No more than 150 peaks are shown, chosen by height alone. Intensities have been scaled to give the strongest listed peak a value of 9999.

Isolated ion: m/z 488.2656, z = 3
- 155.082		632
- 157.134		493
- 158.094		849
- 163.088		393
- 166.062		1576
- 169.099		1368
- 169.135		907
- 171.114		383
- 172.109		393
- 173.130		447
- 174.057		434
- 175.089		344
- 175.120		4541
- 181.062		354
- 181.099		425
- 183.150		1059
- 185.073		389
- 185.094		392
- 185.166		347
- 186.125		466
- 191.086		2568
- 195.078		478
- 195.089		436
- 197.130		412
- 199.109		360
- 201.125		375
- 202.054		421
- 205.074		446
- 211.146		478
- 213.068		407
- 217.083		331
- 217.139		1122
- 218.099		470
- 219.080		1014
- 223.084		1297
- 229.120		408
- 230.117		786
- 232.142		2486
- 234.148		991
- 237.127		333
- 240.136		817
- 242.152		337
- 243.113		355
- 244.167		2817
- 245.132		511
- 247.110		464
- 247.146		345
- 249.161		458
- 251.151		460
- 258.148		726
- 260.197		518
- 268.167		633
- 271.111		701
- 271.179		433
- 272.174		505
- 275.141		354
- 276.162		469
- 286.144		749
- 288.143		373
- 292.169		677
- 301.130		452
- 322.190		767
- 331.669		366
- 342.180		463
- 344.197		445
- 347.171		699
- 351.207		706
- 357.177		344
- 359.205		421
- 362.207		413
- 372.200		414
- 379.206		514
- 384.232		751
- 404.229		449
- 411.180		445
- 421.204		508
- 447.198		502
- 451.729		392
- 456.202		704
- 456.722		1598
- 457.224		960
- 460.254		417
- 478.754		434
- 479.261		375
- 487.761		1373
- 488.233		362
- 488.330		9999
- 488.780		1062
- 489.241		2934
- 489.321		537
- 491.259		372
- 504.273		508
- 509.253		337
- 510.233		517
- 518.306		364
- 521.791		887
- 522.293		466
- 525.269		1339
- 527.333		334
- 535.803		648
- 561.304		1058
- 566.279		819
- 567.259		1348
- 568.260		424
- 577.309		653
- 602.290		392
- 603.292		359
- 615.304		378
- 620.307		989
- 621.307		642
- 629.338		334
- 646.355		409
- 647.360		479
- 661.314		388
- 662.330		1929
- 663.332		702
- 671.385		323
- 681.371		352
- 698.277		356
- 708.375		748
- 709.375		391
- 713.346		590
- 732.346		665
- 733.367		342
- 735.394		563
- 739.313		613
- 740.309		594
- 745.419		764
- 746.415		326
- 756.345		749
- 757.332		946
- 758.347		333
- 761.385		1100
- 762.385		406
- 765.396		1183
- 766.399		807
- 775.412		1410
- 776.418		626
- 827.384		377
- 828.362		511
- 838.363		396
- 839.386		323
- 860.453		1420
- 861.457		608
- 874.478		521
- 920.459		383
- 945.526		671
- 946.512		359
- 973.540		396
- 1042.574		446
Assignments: -
Best hit: unassigned
Precursor neutral mass: 1461.775 Da

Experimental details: Species: Bombyx mori. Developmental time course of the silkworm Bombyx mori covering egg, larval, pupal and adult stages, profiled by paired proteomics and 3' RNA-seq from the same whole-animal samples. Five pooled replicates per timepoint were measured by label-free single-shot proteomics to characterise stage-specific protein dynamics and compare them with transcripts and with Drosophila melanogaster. Experimental condition: material: whole animal; time: egg, freshly laid (white); stage: egg. Protease for the digest: trypsin. Recorded with HCD fragmentation (instrument: Orbitrap Exploris 480).